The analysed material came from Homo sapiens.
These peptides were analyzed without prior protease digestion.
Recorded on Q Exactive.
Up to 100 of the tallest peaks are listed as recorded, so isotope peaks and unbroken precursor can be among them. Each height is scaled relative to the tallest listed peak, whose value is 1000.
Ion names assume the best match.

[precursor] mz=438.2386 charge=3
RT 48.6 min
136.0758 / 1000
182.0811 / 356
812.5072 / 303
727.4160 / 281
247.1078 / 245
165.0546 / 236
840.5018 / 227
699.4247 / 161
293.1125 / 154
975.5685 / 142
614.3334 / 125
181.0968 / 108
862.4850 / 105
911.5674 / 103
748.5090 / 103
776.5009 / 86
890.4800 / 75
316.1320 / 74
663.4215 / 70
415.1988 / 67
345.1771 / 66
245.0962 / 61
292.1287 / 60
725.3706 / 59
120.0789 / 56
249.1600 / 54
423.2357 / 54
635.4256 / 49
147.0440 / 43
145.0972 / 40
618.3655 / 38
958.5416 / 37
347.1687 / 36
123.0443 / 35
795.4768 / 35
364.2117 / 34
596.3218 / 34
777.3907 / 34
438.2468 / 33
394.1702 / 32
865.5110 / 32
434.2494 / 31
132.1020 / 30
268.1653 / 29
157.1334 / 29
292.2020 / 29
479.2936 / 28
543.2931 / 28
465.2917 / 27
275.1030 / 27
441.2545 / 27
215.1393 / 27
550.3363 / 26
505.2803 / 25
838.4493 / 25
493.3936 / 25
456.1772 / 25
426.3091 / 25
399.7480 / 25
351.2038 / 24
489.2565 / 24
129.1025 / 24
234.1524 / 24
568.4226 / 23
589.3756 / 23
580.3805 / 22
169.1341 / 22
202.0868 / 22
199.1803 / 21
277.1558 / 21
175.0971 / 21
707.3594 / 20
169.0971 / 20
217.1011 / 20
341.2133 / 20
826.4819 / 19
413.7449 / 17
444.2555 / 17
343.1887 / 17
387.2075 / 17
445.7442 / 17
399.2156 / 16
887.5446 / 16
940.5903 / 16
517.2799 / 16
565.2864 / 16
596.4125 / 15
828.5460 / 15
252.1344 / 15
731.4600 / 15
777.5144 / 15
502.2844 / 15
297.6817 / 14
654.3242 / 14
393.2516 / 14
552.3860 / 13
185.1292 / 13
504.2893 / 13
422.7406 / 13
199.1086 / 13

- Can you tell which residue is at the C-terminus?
  Tyrosine (Y).

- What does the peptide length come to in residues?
  Peptide length = 11 residues.

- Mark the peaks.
  182.0811 = y1 | 245.0962 = b2 | 316.1320 = b3 | 415.1988 = b4 | 543.2931 = b5 | 614.3334 = b6 | 727.4160 = b7 | 364.2117 = b7 2+ | 840.5018 = b8 | 502.2844 = b9 2+ | 292.1287 = y2-H2O | 293.1125 = y2-NH3 | 456.1772 = y3-NH3 | 181.0968 = b2-CH4SO | 252.1344 = b3-CH4SO | 351.2038 = b4-CH4SO | 479.2936 = b5-CH4SO | 550.3363 = b6-CH4SO | 596.3218 = b6-H2O | 663.4215 = b7-CH4SO | 776.5009 = b8-CH4SO | 217.1011 = a2 | 387.2075 = a4 | 699.4247 = a7 | 812.5072 = a8 | 157.1334 = AI-CO internal | 169.0971 = PA internal | 185.1292 = AI internal | 249.1600 = IY-CO internal | 268.1653 = PAV internal | 277.1558 = IY internal | 426.3091 = KAII internal | 580.3805 = PAVKAI internal | 136.0758 = imm Y

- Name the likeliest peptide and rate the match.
  M[Oxidation]PAVKAIIYQY
Probability: 99%
Alternatives: none in contention

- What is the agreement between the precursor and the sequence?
  The calculated m/z equals 438.2372; accordingly, the error equals +3.3 ppm.

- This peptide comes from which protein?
  Squalene synthase (FDFT1, P37268), residues 331 to 341.